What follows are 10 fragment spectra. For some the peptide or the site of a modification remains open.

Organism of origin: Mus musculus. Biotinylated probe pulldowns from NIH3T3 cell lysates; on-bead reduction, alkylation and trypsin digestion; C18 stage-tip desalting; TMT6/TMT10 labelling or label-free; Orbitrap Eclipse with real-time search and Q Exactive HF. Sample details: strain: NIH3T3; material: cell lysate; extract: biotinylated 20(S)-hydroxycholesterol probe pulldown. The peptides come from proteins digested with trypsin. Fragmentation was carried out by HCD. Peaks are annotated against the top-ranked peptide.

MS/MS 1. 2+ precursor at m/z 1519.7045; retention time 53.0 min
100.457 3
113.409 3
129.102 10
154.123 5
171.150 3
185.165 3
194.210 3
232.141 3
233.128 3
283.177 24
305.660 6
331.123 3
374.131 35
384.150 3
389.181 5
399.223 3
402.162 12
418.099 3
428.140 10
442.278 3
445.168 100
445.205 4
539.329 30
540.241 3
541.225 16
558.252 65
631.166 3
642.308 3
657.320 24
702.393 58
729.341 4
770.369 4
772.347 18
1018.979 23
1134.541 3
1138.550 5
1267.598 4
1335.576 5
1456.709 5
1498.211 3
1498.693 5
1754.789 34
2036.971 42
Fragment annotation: 232.141 y2, 442.278 y4, 539.329 y5, 702.393 y6, 1138.550 y10, 1267.598 y11, 1754.789 y15, 2036.971 y18, 1018.979 y18^2, 374.131 b4, 445.168 b5, 558.252 b6, 657.320 b7, 772.347 b8, 540.241 b6-H2O, 283.177 internal PGK, 399.223 internal AIVD
Best candidate: [Carbamyl]-SGDAAIVDMVPGKPMC[Carbamidomethyl]VESFSDYPPLGR
Match confidence: 40%

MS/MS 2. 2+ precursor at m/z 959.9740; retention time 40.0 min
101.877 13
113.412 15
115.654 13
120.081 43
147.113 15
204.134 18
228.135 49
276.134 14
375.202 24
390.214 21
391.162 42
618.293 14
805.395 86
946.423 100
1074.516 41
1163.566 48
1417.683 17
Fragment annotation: 147.113 y1, 204.134 y2, 390.214 y3, 946.423 y8, 1074.516 y9, 228.135 b2, 375.202 b3, 618.293 b5, 276.134 internal FQ, 391.162 internal FQD, 120.081 immonium F
Best candidate: [Carbamyl]-ALFQDVQKPSQDEWGK
Match confidence: 85%
Cleavages seen: 8 of 15 | Residues whose order the peaks leave open: A1-L2, Q4-D5, V6-Q7, P9-E13

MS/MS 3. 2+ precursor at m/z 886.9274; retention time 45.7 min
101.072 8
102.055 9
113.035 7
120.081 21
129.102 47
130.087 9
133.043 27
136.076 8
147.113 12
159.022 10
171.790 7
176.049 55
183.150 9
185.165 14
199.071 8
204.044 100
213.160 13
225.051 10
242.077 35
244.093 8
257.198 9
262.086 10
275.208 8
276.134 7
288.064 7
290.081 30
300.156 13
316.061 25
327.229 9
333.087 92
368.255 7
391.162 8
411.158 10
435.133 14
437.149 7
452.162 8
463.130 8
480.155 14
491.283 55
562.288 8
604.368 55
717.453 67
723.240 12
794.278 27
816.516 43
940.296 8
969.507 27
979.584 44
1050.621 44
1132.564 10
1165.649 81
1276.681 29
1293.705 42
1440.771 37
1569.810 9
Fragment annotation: 147.113 y1, 275.208 y2, 491.283 y4, 604.368 y5, 717.453 y6, 816.516 y7, 979.584 y8, 1050.621 y9, 1165.649 y10, 1293.705 y11, 1440.771 y12, 1569.810 y13, 204.044 b1, 333.087 b2, 480.155 b3, 723.240 b5, 794.278 b6, 129.102 y1-H2O, 130.087 y1-NH3, 257.198 y2-H2O, 1276.681 y11-NH3, 176.049 a1, 452.162 a3, 185.165 internal VL-CO, 213.160 internal VL, 244.093 internal QD, 276.134 internal FQ, 391.162 internal FQD, 101.072 immonium Q, 102.055 immonium E, 120.081 immonium F, 133.043 immonium C(cam), 136.076 immonium Y
Best candidate: [Carbamyl]-C[Carbamidomethyl]EFQDAYVLLSEKK
Match confidence: 90%
Cleavages seen: 12 of 13 | From protein: 60 kDa heat shock protein, mitochondrial (Hspd1, P63038) | Taxon: Mus musculus | Residues whose order the peaks leave open: S11-E12

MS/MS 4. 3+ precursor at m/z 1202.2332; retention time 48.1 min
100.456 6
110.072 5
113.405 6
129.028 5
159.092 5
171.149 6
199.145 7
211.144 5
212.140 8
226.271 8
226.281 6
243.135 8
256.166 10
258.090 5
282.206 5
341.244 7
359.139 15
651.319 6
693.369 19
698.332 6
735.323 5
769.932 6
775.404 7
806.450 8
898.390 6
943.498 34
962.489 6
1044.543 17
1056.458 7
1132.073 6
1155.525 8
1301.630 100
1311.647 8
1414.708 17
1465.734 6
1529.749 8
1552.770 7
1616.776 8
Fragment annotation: 775.404 y6, 943.498 y8, 1044.543 y9, 1301.630 y11, 651.319 y11^2, 1414.708 y12, 256.166 b3, 211.144 internal IP, 243.135 internal LE, 258.090 internal PC[Carbamidomethyl], 359.139 internal PC[Carbamidomethyl]T, 110.072 immonium H, 159.092 immonium W
Best candidate: AALEQDM[Oxidation]AFWYGPHWQEIIPC[Carbamidomethyl]TPATQHYVK via the M+1 peak
Match confidence: 55%

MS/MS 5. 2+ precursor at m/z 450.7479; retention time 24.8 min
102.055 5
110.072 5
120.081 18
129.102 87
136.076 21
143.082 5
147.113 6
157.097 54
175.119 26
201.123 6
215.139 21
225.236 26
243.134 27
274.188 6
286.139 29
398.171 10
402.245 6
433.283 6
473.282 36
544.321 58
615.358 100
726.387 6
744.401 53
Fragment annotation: 175.119 y1, 274.188 y2, 402.245 y3, 473.282 y4, 544.321 y5, 615.358 y6, 744.401 y7, 157.097 b1, 286.139 b2, 726.387 b7, 129.102 a1, 143.082 internal AA, 102.055 immonium E
Best candidate: [Carbamyl]-LEAAAQVR
Match confidence: 90%
Cleavages seen: 7 of 7 | From protein: Puromycin-sensitive aminopeptidase (Npepps, Q11011) | Taxon: Mus musculus | Residues whose order the peaks leave open: none

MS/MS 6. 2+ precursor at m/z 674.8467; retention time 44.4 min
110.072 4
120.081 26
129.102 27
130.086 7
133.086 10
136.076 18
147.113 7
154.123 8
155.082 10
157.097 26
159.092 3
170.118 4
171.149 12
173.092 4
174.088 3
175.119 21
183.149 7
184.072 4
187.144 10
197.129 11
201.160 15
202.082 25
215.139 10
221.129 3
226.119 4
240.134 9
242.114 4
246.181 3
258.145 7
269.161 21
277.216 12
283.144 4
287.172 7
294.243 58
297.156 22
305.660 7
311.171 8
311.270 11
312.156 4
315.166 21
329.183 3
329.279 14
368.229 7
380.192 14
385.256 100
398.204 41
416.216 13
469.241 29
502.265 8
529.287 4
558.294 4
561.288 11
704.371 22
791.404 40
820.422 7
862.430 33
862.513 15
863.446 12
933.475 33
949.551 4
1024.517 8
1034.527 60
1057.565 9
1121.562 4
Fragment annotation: 175.119 y1, 385.256 y3, 704.371 y6, 791.404 y7, 933.475 y9, 1034.527 y10, 202.082 b2, 315.166 b3, 416.216 b4, 558.294 b6, 368.229 y3-NH3, 184.072 b2-H2O, 297.156 b3-H2O, 398.204 b4-H2O, 469.241 b5-H2O, 174.088 a2, 287.172 a3, 155.082 internal TA-H2O, 173.092 internal TA, 187.144 internal TI-CO, 197.129 internal TI-H2O, 215.139 internal TI, 120.081 immonium F
Best candidate: [Carbamyl]-GTITAASGFDPLR
Match confidence: 85%
Cleavages seen: 7 of 12 | From protein: Annexin A11 (Anxa11, P97384) | Taxon: Mus musculus | Residues whose order the peaks leave open: G1-T2, G8-D10, P11-L12

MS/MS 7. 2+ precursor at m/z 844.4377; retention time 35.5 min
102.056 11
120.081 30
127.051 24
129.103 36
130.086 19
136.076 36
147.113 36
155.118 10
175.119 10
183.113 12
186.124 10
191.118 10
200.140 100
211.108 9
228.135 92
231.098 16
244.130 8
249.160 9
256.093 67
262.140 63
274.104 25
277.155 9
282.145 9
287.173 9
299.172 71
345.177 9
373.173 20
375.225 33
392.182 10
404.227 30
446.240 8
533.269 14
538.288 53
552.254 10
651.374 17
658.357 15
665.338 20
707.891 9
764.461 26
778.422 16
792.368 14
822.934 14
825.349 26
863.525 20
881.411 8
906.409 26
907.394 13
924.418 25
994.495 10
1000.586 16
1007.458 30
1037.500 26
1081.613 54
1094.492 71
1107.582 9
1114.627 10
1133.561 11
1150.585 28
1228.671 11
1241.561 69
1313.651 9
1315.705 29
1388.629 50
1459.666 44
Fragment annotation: 147.113 y1, 262.140 y2, 375.225 y3, 538.288 y4, 651.374 y5, 764.461 y6, 863.525 y7, 1000.586 y8, 1114.627 y9, 1228.671 y10, 1315.705 y11, 658.357 y11^2, 707.891 y12^2, 274.104 b2, 373.173 b3, 825.349 b7, 924.418 b8, 1037.500 b9, 1150.585 b10, 1313.651 b11, 129.103 y1-H2O, 130.086 y1-NH3, 244.130 y2-H2O, 256.093 b2-H2O, 906.409 b8-H2O, 907.394 b8-NH3, 1133.561 b10-NH3, 345.177 a3, 249.160 internal IY-CO, 277.155 internal IY, 392.182 internal YLD, 102.056 immonium E, 136.076 immonium Y
Best candidate: [Carbamyl]-TEVSNNHVLIYLDK
Match confidence: 85%
Cleavages seen: 12 of 13 | Residues whose order the peaks leave open: T1-E2

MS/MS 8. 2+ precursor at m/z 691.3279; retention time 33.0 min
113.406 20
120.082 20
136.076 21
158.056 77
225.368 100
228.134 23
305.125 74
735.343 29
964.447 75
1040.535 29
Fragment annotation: 735.343 y6, 158.056 b1, 305.125 b2, 964.447 b8, 120.082 immonium F, 136.076 immonium Y
Best candidate: [Carbamyl]-NFITQGPYENR
Match confidence: 40%

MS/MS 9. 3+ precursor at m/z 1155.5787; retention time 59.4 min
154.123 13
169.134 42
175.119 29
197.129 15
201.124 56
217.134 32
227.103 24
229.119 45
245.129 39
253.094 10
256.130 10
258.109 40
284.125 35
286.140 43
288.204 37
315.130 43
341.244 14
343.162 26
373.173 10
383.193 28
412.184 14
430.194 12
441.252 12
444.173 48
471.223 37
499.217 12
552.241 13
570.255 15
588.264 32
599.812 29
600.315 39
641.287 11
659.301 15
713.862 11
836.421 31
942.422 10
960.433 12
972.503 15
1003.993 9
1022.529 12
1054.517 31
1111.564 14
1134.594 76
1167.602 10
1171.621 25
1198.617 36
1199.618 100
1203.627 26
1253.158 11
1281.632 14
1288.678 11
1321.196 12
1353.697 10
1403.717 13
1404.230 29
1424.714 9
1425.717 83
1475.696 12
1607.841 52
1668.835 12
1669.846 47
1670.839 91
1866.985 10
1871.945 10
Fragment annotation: 175.119 y1, 288.204 y2, 1134.594 y9, 1281.632 y10, 836.421 y14^2, 1003.993 y17^2, 1054.517 y18^2, 1167.602 y20^2, 229.119 b2, 286.140 b3, 343.162 b4, 430.194 b5, 588.264 b7, 659.301 b8, 960.433 b11, 1607.841 y14-CH4SO, 412.184 b5-H2O, 499.217 b6-H2O, 570.255 b7-H2O, 641.287 b8-H2O, 942.422 b11-H2O, 1871.945 b20-H2O, 201.124 a2, 373.173 internal AATE
Best candidate: DLGGSSAATEAVAILTATYPVGHM[Oxidation]PYGWLTEIR via the M+1 peak
Match confidence: 99%
Cleavages seen: 15 of 32 | Residues whose order the peaks leave open: D1-L2, S6-A7, T9-A11, V12-A13, A17-Y19, P20-H23, P25-E31

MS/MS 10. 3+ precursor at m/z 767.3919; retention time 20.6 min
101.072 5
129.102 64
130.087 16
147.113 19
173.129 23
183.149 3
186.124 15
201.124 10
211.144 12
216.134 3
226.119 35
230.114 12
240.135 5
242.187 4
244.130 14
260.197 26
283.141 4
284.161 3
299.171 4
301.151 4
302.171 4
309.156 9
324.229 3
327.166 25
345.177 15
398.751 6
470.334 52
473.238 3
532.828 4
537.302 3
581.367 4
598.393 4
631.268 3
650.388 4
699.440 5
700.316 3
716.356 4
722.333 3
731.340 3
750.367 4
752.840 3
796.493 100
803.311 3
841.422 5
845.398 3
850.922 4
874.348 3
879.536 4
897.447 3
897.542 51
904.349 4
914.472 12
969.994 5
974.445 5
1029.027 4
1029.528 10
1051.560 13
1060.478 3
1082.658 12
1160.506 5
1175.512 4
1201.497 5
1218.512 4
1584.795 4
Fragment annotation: 147.113 y1, 260.197 y2, 470.334 y4, 598.393 y5, 699.440 y6, 796.493 y7, 398.751 y7^2, 897.542 y8, 1082.658 y10, 914.472 y16^2, 1029.027 y18^2, 244.130 b2, 345.177 b3, 473.238 b4, 716.356 b6, 845.398 b7, 974.445 b8, 1218.512 b10, 752.840 b13^2, 129.102 y1-H2O, 130.087 y1-NH3, 242.187 y2-H2O, 581.367 y5-NH3, 879.536 y8-H2O, 532.828 y10-H2O^2, 841.422 y15-H2O^2, 969.994 y17-NH3^2, 226.119 b2-H2O, 327.166 b3-H2O, 1201.497 b10-NH3, 216.134 a2, 183.149 internal PL-CO, 186.124 internal GK, 211.144 internal PL, 230.114 internal TQ, 301.151 internal DGK, 324.229 internal PLL, 537.302 internal PTQPL, 650.388 internal PTQPLL, 101.072 immonium Q, 1029.528 y18^2 13C
Best candidate: [Carbamyl]-SITQKDEEEDGKTPTQPLLK
Match confidence: 90%
Cleavages seen: 14 of 19 | From protein: Solute carrier family 12 member 2 (Slc12a2, P55012) | Taxon: Mus musculus | Residues whose order the peaks leave open: S1-I2, K5-D6, E9-D10, G11-K12, P17-L18